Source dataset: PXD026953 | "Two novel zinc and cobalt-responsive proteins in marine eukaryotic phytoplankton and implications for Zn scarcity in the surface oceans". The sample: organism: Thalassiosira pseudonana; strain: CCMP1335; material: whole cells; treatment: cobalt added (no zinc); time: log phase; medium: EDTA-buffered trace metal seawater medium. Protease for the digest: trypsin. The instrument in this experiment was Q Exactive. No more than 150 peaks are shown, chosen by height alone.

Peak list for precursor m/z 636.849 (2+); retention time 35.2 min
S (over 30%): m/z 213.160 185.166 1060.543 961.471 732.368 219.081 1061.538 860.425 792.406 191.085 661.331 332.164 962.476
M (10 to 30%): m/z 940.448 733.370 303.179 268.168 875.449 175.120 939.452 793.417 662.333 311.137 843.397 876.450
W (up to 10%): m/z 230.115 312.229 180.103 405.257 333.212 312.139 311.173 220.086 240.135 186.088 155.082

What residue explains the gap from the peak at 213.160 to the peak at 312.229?
It works out to 99.069, which fits valine (V) (residue mass 99.068).

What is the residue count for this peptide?
12 residues in total.

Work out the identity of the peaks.
175.120 → y1
303.179 → y3
661.331 → y6
732.368 → y7
860.425 → y8
961.471 → y9
1060.543 → y10
213.160 → b2
312.229 → b3
843.397 → y8-NH3
185.166 → a2
230.115 → internal TQ
662.333 → y6 isotope
733.370 → y7 isotope
962.476 → y9 isotope
1061.538 → y10 isotope

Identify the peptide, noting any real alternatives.
1. IVVTQATQEGAR | near certain

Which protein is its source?
Homoserine kinase (THAPSDRAFT_28592, B8C5L6, Thalassiosira pseudonana), residues 328 to 339.

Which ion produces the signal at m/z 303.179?
The peak at m/z 303.179 comes from y3, that is, the last 3 residues (GAR), charge 1+.